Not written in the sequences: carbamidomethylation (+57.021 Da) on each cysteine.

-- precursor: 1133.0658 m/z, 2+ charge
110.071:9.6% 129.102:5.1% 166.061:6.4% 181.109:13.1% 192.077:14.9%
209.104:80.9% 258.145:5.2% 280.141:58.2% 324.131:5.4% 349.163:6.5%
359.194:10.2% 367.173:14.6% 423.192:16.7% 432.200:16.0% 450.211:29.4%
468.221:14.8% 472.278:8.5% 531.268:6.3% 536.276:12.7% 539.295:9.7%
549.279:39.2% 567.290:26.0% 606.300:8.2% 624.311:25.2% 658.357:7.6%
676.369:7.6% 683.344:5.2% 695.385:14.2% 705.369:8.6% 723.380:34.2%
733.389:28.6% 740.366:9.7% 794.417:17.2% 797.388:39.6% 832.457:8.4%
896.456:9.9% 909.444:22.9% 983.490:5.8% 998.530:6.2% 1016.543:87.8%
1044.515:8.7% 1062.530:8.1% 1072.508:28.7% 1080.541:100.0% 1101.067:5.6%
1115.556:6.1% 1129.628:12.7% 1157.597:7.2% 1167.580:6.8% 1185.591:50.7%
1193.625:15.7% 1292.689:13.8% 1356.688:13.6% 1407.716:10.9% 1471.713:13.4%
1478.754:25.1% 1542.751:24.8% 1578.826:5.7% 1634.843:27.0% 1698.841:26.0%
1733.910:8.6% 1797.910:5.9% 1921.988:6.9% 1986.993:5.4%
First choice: AHASTVGVADYLPSVGGFLM(ox)EK
ID confidence: confident
Could also be: none in contention
Modified residues: oxidation on M20; Molecular formula: C101H157N25O32S; Calculated monoisotopic mass: 2264.1147 Da; Precursor error: +1.0 ppm; Explained intensity: 93%; Bonds covered: 18 of 21; Precursor neutral mass: 2264.117 Da
Peak annotations:
110.07: imm H
129.10: y1-H2O
181.11: a2
209.10: b2
258.15: y2-H2O
280.14: b3
349.16: b4-H2O
359.19: y3-CH4SO
367.17: b4
423.19: y3
450.21: b5-H2O
468.22: b5
472.28: y4-CH4SO
536.28: y4
539.30: a6
549.28: b6-H2O
567.29: b6
606.30: b7-H2O
624.31: b7
676.37: y6-CH4SO
683.34: y5
695.39: a8
705.37: b8-H2O
723.38: b8
733.39: y7-CH4SO
740.37: y6
794.42: b9
797.39: y7
832.46: y8-CH4SO
896.46: y8
909.44: b10
983.49: y9
1016.54: y10-CH4SO
1044.52: a11
1062.53: y10-H2O
1072.51: b11
1080.54: y10
1101.07: precursor-CH4SO^2
1129.63: y11-CH4SO
1157.60: a12
1167.58: b12-H2O
1185.59: b12
1193.63: y11
1292.69: y12-CH4SO
1356.69: y12
1407.72: y13-CH4SO
1471.71: y13
1478.75: y14-CH4SO
1542.75: y14
1634.84: y16-CH4SO
1698.84: y16
1733.91: y17-CH4SO
1797.91: y17
1921.99: y19-CH4SO

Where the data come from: Organism(s): Borreliella burgdorferi. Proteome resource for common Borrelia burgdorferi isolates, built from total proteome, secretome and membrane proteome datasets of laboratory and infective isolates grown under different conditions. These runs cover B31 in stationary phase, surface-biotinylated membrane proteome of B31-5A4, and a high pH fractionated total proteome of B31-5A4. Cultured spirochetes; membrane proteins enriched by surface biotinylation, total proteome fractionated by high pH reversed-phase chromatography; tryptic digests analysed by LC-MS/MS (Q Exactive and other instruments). The sample: run type: fraction series; strain: B31-5A4; extract: total proteome, high pH reversed-phase fractionation; fraction: fraction 8.